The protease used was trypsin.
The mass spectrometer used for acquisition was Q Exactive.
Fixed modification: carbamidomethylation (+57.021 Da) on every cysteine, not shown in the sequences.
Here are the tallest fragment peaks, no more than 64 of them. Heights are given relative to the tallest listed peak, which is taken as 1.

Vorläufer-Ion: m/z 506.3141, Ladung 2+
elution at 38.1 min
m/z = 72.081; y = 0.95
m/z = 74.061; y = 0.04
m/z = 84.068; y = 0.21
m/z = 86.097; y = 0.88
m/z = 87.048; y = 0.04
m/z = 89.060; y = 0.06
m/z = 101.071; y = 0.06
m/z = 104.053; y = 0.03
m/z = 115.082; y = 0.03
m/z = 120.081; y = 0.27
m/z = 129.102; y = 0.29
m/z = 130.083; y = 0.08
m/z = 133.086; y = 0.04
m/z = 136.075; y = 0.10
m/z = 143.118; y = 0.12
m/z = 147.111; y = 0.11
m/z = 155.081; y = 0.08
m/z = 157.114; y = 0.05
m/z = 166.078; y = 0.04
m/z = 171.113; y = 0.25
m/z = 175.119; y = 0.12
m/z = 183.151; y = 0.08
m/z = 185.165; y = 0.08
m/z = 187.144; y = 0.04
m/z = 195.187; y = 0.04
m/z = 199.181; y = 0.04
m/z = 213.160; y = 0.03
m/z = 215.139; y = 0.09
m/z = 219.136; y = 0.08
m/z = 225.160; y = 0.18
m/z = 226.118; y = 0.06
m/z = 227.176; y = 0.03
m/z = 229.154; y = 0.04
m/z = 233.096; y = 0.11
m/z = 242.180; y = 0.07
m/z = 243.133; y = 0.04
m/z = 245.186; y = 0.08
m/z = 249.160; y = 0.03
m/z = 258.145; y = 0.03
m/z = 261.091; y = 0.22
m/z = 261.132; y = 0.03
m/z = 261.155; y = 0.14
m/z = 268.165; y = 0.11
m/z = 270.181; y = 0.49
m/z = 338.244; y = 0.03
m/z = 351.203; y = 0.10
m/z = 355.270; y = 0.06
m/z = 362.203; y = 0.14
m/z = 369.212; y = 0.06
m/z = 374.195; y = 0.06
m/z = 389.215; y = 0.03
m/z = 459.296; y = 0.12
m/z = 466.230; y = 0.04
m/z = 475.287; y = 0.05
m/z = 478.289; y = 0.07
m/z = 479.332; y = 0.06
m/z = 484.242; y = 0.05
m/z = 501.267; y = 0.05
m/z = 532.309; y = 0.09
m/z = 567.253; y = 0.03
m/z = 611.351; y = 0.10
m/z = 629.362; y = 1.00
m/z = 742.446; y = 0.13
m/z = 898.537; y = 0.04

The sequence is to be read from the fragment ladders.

Neutral precursor mass: 1010.614 Da, from m/z 506.3141 at charge 2+.

y-ion ladder, read starting at the C-terminus, from H2O plus a proton (19.018):
y1 147.111: +128.093 = K
y2 261.155: +114.044 = N
y3 362.203: +101.048 = T
y4 475.287: +113.084 = L/I
y5 532.309: +57.022 = G
y6 629.362: +97.053 = P
y7 742.446: +113.084 = L/I
y? 898.537: +156.091 = a gap that fits R, or G + V (order open)
Subtract the last y ion from the whole peptide (MH+): 113.08 = L/I

b ions, from the N-terminus, starting at a proton (1.007):
b2 171.113: +170.106 = a gap that fits A + V, or G + L/I (order open)
b3 270.181: +99.068 = V

Across the two ladders, b 171.113 to the complement of y 898.537: 57.02 = G

The peptide comes out as LGVLPGLTNK, calculated mass 1010.612 Da. The masses do not tell L from I, so that choice is not read from the ladders.

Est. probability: 0.99
Fragment ions:
mz,ion
72.081,imm(V)
74.061,imm(T)
86.097,imm(L/I)
129.102,y1-H2O
143.118,a2
147.111,y1
155.081,internal PG
171.113,b2
185.165,internal VL-CO
187.144,internal LT-CO
213.160,internal VL
215.139,internal LT
258.145,y5-NH3²⁺
261.155,y2
268.165,internal LPG
270.181,b3
362.203,y3
369.212,internal PGLT
475.287,y4
532.309,y5
611.351,y6-H2O
629.362,y6
742.446,y7
898.537,y9